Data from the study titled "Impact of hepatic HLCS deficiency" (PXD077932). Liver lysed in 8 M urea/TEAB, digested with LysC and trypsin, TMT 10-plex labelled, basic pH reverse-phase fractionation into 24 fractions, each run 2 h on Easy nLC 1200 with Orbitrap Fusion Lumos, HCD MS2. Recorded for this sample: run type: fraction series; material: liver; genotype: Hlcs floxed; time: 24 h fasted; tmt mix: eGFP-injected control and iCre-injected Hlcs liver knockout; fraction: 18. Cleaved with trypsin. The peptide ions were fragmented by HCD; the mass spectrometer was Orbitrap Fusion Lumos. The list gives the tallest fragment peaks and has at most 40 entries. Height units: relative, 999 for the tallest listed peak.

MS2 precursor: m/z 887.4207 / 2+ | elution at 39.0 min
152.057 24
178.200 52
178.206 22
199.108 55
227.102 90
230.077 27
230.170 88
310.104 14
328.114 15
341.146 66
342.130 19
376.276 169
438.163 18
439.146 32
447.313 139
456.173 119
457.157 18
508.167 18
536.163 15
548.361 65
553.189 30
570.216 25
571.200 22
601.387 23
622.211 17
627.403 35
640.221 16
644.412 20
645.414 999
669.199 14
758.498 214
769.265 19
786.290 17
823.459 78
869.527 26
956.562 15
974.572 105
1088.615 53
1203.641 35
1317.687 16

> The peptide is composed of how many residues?
The peptide has 14 residues.

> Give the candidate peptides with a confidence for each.
DDPENDNSELPTAK(+229.16)
Conf.: 99%

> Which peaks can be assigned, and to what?
376.276 y1+ | 447.313 y2+ | 548.361 y3+ | 645.414 y4+ | 758.498 y5+ | 974.572 y7+ | 1088.615 y8+ | 1203.641 y9+ | 1317.687 y10+ | 328.114 b3+ | 457.157 b4+ | 571.200 b5+ | 627.403 y4-H2O+ | 869.527 y6-H2O+ | 956.562 y7-H2O+ | 310.104 b3-H2O+ | 439.146 b4-H2O+ | 553.189 b5-H2O+ | 669.199 b6-NH3+ | 199.108 internal PT | 227.102 internal PE | 230.077 internal ND | 341.146 internal PEN | 342.130 internal DPE | 456.173 internal DPEN | 570.216 internal PENDN | 230.170 whole tag

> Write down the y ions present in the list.
y1, y2, y3, y4, y5, y7, y8, y9 and y10.

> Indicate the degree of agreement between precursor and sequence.
The mass error is +0.1 ppm, as the calculated m/z is 887.4206.

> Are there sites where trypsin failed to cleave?
No missed sites.